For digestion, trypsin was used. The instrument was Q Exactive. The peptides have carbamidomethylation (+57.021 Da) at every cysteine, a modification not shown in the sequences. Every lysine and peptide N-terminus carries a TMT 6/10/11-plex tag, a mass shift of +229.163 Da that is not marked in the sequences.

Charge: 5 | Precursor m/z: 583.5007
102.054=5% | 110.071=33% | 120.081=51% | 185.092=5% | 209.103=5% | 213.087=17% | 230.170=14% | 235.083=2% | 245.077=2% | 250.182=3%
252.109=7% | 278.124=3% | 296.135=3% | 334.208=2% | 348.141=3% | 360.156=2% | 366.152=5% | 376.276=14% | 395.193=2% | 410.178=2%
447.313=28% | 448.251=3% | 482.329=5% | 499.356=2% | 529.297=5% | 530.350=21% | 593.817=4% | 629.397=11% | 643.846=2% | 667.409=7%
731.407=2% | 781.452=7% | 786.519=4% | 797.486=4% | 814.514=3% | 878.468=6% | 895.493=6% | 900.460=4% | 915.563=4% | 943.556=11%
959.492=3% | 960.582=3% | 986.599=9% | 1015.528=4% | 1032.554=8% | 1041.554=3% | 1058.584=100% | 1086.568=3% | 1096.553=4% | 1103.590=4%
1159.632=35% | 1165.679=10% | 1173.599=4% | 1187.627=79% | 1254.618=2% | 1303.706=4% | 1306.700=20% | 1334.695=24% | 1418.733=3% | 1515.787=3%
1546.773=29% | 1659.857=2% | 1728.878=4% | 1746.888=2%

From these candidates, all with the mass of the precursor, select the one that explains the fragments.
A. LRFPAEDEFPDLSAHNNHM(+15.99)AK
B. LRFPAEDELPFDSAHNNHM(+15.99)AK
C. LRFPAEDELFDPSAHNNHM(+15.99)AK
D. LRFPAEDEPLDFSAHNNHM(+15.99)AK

A fits best. Ion types: b and y; matched: 16 for A, 14 for B, 14 for C and 14 for D.

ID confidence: 0.99
Ions assigned:
1058.584  b7
1187.627  b8
120.081  imm F
1159.632  a8
110.071  imm H
1546.773  b11
447.313  y2
1334.695  b9
530.350  y3-CH4SO
1306.700  a9
213.087  int(PD)
376.276  y1
230.170  intact tag
943.556  b6
629.397  b3-NH3
1032.554  y7-CH4SO
252.109  int(HN)
667.409  y4-CH4SO
781.452  y5-CH4SO
895.493  y6-CH4SO
366.152  int(HNN)
102.054  imm E
185.092  int(PD-CO)
482.329  b2-NH3
209.103  int(AH)
915.563  a6
786.519  a5
1303.706  y10-CH4SO
900.460  b14-H2O²⁺
1728.878  b13-H2O
1096.553  y7
797.486  b5-NH3
1103.590  y8-CH4SO
1515.787  y12-CH4SO
959.492  y6
296.135  int(SAH)
250.182  b2²⁺
814.514  b5
278.124  int(SAH-H2O)
1418.733  y11-CH4SO
1041.554  b7-NH3
410.178  int(SAHN)
1746.888  b13
1254.618  y9
245.077  int(ED)
499.356  b2
360.156  int(FPD)
1659.857  b12
731.407  y4